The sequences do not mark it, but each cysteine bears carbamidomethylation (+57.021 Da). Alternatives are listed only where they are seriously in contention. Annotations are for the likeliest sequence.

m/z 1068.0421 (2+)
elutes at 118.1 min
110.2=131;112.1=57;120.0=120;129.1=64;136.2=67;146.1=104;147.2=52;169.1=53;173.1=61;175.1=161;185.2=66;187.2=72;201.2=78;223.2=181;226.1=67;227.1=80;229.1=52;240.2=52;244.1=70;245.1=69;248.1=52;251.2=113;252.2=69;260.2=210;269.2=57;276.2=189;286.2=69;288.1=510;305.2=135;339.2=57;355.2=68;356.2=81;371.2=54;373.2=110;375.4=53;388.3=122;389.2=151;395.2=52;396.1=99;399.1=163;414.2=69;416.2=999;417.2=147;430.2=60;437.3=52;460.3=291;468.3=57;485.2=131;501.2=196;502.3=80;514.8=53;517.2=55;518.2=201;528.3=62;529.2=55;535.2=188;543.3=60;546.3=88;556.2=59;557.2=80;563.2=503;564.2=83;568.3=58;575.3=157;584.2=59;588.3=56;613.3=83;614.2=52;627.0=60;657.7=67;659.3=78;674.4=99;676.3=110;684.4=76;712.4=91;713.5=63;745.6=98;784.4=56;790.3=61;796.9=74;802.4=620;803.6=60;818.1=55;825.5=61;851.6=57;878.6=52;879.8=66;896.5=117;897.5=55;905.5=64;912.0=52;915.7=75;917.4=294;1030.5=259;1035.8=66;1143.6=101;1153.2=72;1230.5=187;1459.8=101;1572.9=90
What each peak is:
  175.1 y1
  276.2 y2
  389.2 y3
  460.3 y4
  575.3 y5
  674.4 y6
  745.6 y7
  802.4 y8
  917.4 y9
  1030.5 y10
  1143.6 y11
  1459.8 y14
  1572.9 y15
  288.1 b2
  416.2 b3
  563.2 b4
  676.3 b5
  790.3 b6
  905.5 b7
  371.2 y3-H2O
  784.4 y8-H2O
  399.1 b3-NH3
  546.3 b4-NH3
  659.3 b5-NH3
  146.1 a1
  260.2 a2
  388.3 a3
  535.2 a4
  120.0 F immonium
  417.2 b3 M+1
  564.2 b4 M+1
  803.6 y8 M+1
Candidate: [+26.0157]-FNQFINDSLLDGAVDALTR
Estimated probability: 0.85
PTMs: an acetaldehyde adduct on the N-terminus
Theoretical neutral mass: 2134.0695 Da
Error: +0.1 ppm
Backbone bonds with an ion: 17 of 18
Neutral mass: 2134.070 Da

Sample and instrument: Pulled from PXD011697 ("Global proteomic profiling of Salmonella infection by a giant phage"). Sample details: organism: Salmonella enterica serovar Typhimurium; material: cells; medium: M9CA medium with glucose. Proteins were digested with trypsin. Instrument of acquisition: Orbitrap Fusion Lumos. MS2 resolution: low (0.5 m/z tolerance).